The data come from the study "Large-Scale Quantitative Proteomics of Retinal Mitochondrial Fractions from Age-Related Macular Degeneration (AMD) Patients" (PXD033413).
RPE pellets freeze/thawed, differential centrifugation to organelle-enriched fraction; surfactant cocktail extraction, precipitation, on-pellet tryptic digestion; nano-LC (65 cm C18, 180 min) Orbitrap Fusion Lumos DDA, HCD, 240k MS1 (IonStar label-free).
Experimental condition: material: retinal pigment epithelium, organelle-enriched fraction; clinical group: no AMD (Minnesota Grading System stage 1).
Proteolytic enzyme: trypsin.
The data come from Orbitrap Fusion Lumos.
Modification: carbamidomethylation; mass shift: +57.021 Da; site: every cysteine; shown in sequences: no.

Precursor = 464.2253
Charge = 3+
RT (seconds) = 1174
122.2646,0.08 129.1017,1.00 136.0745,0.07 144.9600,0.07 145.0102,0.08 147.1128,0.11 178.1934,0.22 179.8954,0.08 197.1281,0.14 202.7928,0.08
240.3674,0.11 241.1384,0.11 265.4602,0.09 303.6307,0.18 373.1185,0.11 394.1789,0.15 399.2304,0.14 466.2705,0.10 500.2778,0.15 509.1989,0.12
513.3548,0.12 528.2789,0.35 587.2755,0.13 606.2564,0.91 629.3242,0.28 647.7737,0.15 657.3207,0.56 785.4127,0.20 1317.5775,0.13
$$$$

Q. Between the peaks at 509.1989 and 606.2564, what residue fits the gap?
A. The observed gap, 97.0575, agrees with the residue mass of proline (P), 97.0528.

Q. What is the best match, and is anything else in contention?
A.
1) RIEEEKPDCSK, 99%

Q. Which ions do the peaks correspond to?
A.
y1-18: 129.1017
y5: 606.2564
b5: 657.3207
b4: 528.2789
a5: 629.3242
b6: 785.4127
y5^2: 303.6307
y3: 394.1789
b3: 399.2304
y4: 509.1989
internal PDC: 373.1185
y1: 147.1128

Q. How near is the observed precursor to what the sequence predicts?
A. Calculated m/z 464.2259 implies an error of -1.3 ppm.

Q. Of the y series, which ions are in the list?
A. y1, y3, y4 and y5.

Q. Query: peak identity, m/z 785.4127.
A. You are looking at b6 at m/z 785.4127, which corresponds to the first 6 residues (RIEEEK), charge 1+.